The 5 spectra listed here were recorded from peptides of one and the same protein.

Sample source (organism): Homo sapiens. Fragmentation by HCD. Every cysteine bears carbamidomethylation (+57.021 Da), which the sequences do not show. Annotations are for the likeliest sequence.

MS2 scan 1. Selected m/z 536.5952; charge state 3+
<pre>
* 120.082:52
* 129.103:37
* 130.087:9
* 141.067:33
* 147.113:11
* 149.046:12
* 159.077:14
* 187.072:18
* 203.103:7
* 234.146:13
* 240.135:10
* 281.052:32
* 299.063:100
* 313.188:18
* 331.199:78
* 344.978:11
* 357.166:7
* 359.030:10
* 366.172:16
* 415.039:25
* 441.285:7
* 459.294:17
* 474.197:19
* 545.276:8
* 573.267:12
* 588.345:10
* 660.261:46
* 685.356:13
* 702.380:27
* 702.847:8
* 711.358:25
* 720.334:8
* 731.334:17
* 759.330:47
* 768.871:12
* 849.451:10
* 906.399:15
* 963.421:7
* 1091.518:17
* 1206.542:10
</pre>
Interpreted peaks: 147.113: y1 +K, 234.146: y2 +S, 331.199: y3 +P, 459.294: y4 +K, 702.380: y6 +NE, 849.451: y7 +F, 711.358: y12²⁺, 768.871: y13²⁺ +D, 187.072: b2 +AD, 660.261: b6, 759.330: b7 +V, 906.399: b8 +F, 731.334: b13²⁺, 129.103: y1-H2O, 130.087: y1-NH3, 313.188: y3-H2O, 441.285: y4-H2O, 685.356: y6-NH3, 702.847: y12-NH3²⁺, 159.077: a2, 474.197: int. DSDR, 120.082: F immonium
Proposed peptides:
1. ADSDRDVFNEKPSK, probability 0.99

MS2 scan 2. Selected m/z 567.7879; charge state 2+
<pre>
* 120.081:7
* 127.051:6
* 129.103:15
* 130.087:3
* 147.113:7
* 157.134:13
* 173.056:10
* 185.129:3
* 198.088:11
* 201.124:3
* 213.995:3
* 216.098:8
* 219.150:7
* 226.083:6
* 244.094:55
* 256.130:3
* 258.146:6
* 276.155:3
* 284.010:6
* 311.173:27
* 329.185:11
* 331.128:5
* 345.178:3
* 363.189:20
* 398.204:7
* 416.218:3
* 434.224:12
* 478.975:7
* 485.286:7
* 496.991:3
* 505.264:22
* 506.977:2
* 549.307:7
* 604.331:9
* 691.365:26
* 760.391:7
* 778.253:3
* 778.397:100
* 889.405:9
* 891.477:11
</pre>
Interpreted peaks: 147.113: y1 +K, 276.155: y2 +E, 363.189: y3 +S, 434.224: y4 +A, 505.264: y5 +A, 604.331: y6 +V, 691.365: y7 +S, 778.397: y8 +S, 891.477: y9 +I, 173.056: b2 +GD, 244.094: b3 +A, 129.103: y1-H2O, 130.087: y1-NH3, 258.146: y2-H2O, 345.178: y3-H2O, 416.218: y4-H2O, 760.391: y8-H2O, 226.083: b3-H2O, 216.098: a3, 157.134: int. AI-CO, 185.129: int. AI, 201.124: int. IS, 329.185: int. SVAA
Proposed peptides:
1. GDAISSVAASEK, probability 0.99

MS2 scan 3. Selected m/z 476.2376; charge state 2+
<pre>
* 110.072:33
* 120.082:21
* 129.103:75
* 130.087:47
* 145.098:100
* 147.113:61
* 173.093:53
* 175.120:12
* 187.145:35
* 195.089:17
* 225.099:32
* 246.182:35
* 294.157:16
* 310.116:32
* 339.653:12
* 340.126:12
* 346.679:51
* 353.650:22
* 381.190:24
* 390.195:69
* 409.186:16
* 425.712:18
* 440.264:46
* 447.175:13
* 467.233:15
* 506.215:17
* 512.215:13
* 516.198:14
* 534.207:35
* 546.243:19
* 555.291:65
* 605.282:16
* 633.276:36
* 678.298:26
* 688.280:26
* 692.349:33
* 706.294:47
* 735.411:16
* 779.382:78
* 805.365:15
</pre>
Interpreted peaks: 147.113: y1 +K, 246.182: y2 +V, 440.264: y4 +GH, 555.291: y5 +D, 692.349: y6 +H, 346.679: y6²⁺, 779.382: y7 +S, 390.195: y7²⁺, 425.712: y8²⁺ +A, 173.093: b2 +TA, 512.215: b5 +SHD, 706.294: b7 +GH, 353.650: b7²⁺, 805.365: b8 +V, 129.103: y1-H2O, 130.087: y1-NH3, 381.190: y7-H2O²⁺, 688.280: b7-H2O, 145.098: a2, 678.298: a7, 467.233: prec-H2O²⁺, 195.089: int. GH, 225.099: int. SH, 294.157: int. GHV, 310.116: int. HDG, 340.126: int. SHD, 409.186: int. DGHV, 447.175: int. HDGH, 110.072: H immonium
Proposed peptides:
1. TASHDGHVK, probability 0.99

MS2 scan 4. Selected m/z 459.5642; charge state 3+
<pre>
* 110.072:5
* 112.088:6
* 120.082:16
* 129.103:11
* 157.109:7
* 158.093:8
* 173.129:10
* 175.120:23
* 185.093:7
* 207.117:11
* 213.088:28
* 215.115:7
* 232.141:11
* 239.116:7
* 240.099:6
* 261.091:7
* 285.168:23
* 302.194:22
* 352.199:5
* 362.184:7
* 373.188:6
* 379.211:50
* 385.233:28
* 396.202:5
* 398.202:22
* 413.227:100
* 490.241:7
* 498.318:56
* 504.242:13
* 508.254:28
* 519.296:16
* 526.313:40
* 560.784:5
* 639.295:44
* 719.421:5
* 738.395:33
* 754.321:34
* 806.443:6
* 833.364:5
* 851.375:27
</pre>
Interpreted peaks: 175.120: y1 +R, 232.141: y2 +G, 379.211: y3 +F, 508.254: y4 +E, 639.295: y5 +M, 754.321: y6 +D, 851.375: y7 +P, 285.168: b2 +RQ, 413.227: b3 +Q, 207.117: b3²⁺, 526.313: b4 +L, 738.395: b6 +PD, 157.109: y1-H2O, 158.093: y1-NH3, 215.115: y2-NH3, 362.184: y3-NH3, 490.241: y4-H2O, 833.364: y7-H2O, 396.202: b3-NH3, 385.233: a3, 498.318: a4, 185.093: int. PD-CO, 213.088: int. PD, 261.091: int. ME, 112.088: R-NH3 immonium, 120.082: F immonium
Proposed peptides:
1. RQQLPDMEFGR, probability 0.99

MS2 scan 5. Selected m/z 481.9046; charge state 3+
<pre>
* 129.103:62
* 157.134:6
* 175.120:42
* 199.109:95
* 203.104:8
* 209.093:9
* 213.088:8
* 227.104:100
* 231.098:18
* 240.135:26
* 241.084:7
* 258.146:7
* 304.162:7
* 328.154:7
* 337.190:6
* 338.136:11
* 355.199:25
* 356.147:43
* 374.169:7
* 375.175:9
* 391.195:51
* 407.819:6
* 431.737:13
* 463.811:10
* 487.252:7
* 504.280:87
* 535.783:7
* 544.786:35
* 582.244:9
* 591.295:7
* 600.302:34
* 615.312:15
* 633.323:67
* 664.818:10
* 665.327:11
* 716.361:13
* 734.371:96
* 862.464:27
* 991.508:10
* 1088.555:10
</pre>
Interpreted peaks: 175.120: y1 +R, 304.162: y2 +E, 391.195: y3 +S, 504.280: y4 +L, 633.323: y5 +E, 734.371: y6 +T, 862.464: y7 +K, 431.737: y7²⁺, 991.508: y8 +E, 1088.555: y9 +P, 544.786: y9²⁺, 227.104: b2 +PE, 356.147: b3 +E, 582.244: b5 +PE, 374.169: y3-NH3, 487.252: y4-NH3, 615.312: y5-H2O, 716.361: y6-H2O, 535.783: y9-H2O²⁺, 600.302: y10-H2O²⁺, 664.818: y11-H2O²⁺, 209.093: b2-H2O, 338.136: b3-H2O, 199.109: a2, 328.154: a3, 203.104: int. TE-CO, 213.088: int. TE-H2O, 231.098: int. TE, 240.135: int. EK-H2O, 258.146: int. EK, 337.190: int. PEK-H2O, 355.199: int. PEK
Proposed peptides:
1. PEEPEKTELSER, probability 0.99

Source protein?
Peptidylprolyl isomerase domain and WD repeat-containing protein 1 (PPWD1, Q96BP3).

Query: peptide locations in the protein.
PEEPEKTELSER (19-30), TASHDGHVK (106-114), GDAISSVAASEK (187-198), RQQLPDMEFGR (332-342), ADSDRDVFNEKPSK (462-475).

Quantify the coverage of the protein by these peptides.
9% of the sequence (58 out of 646 residues).